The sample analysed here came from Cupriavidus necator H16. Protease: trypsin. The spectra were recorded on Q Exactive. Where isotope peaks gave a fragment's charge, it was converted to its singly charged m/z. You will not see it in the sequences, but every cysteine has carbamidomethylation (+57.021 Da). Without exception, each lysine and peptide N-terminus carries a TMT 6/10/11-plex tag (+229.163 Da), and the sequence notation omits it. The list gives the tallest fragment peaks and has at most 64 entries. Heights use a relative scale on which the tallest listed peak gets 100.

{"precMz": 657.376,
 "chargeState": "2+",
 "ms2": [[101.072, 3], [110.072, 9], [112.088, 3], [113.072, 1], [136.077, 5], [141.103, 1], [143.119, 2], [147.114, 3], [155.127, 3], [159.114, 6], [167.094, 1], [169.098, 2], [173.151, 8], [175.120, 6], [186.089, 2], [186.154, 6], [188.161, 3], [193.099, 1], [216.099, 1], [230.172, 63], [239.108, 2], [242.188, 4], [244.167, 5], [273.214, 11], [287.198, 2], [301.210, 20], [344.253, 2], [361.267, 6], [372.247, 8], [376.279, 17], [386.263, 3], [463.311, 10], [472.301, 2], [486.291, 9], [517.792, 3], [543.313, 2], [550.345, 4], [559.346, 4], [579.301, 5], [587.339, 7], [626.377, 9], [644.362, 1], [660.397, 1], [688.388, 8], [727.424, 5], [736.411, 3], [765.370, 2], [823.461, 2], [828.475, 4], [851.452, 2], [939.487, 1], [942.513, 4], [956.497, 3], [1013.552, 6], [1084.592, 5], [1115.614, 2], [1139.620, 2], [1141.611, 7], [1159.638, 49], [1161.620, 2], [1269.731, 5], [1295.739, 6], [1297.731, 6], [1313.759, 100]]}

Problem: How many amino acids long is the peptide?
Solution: Residues: 8.

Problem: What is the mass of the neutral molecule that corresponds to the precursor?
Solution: 1312.737 Da, where the mass equals 2 times (m/z − 1.00728).

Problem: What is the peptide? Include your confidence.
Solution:
- AANTTYSK | high, 99%

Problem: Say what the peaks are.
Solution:
* 1313.759 = parent
* 230.172 = intact tag
* 301.210 = b(1)
* 376.279 = y(1)
* 273.214 = a(1)
* 463.311 = y(2)
* 626.377 = y(3)
* 486.291 = b(3)
* 372.247 = b(2)
* 688.388 = b(5)
* 587.339 = b(4)
* 1013.552 = y(7)
* 727.424 = y(4)
* 136.077 = Imm-Y
* 828.475 = y(5)
* 942.513 = y(6)
* 559.346 = a(4)
* 344.253 = a(2)
* 851.452 = b(6)
* 823.461 = a(6)
* 660.397 = a(5)

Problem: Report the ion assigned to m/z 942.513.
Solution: Ion y(6) is the peak at m/z 942.513: the last 6 residues (NTTYSK), charge 1+.

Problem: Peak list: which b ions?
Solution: b1, b2, b3, b4, b5 and b6.